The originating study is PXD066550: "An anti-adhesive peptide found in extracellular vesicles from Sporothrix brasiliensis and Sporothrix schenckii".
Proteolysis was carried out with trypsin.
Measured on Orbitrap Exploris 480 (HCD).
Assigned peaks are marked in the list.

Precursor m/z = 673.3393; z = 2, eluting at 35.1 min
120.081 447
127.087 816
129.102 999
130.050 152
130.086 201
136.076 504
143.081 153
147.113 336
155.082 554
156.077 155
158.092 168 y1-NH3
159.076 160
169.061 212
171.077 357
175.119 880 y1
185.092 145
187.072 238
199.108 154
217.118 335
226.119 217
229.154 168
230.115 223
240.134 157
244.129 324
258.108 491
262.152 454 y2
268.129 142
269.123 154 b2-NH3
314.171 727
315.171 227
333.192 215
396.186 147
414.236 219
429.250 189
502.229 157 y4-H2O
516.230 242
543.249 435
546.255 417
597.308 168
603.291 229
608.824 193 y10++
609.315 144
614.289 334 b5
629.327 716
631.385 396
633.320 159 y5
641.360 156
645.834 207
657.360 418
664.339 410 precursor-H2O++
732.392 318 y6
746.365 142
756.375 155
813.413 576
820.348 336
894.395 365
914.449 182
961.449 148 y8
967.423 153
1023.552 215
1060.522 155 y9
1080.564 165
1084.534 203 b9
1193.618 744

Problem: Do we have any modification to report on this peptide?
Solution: Nope.

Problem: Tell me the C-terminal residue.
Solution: Arginine [R].

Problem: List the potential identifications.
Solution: ERVNDVLEESR (prob. 0.99)

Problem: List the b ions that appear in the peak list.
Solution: b5 and b9.